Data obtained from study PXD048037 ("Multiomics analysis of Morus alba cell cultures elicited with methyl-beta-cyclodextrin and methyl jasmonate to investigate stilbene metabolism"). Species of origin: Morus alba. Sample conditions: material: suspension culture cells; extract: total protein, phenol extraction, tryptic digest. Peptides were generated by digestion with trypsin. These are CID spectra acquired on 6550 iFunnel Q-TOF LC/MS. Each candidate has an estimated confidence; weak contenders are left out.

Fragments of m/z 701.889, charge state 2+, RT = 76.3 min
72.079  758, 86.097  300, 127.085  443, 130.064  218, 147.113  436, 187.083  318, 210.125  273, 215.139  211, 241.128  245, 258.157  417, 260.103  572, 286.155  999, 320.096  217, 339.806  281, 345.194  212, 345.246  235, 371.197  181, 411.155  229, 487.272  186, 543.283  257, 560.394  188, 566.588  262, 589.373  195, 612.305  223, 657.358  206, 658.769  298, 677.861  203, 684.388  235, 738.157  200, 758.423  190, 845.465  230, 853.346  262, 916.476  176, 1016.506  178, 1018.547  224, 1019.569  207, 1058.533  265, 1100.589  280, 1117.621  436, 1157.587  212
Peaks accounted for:
  72.079 immonium V
  86.097 immonium L/I
  147.113 y1
  258.157 a2
  286.155 b2
  345.246 y3
  589.373 y5
  1018.547 y8
  1058.533 b8
  1100.589 y9-NH3
  1117.621 y9
  1157.587 b9
Assignment: VWVEEK[Carbamyl]MLVVK
Reliability: 75%
Could also be: nothing close
Precursor neutral mass: 1401.763 Da